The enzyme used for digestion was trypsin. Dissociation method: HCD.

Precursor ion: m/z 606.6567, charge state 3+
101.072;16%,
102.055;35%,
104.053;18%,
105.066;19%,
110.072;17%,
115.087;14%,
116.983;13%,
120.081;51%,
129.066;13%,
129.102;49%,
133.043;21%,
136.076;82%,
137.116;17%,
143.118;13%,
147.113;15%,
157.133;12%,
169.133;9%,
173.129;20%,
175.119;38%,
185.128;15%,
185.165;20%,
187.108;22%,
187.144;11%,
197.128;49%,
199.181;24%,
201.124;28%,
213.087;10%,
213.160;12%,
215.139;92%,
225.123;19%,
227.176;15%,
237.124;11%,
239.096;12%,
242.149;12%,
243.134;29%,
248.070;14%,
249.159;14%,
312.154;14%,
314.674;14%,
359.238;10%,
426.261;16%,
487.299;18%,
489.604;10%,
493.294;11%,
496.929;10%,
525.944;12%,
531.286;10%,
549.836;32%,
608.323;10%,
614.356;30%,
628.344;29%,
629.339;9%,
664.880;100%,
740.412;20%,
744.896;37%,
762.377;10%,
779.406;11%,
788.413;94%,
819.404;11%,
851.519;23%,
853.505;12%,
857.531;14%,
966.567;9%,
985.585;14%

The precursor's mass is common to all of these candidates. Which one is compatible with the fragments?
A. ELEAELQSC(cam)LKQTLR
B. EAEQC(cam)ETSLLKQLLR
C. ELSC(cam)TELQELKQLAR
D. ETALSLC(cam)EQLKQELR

Final answer: C, ELSC(cam)TELQELKQLAR.

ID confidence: firm
Ions assigned: 101.072 imm. Q, 102.055 a1, 133.043 imm. C(cam), 157.133 internal LA-CO, 173.129 internal LS-CO, 175.119 y1, 185.128 internal LA, 201.124 internal LS, 215.139 a2, 225.123 b2-H2O, 242.149 internal LQ, 243.134 b2, 248.070 internal SC(cam), 312.154 b3-H2O, 359.238 y3, 487.299 y4, 493.294 y8(2+), 525.944 y13(3+), 549.836 y9(2+), 614.356 y10(2+), 664.880 y11(2+), 744.896 y12(2+), 779.406 y13-H2O(2+), 788.413 y13(2+), 985.585 y8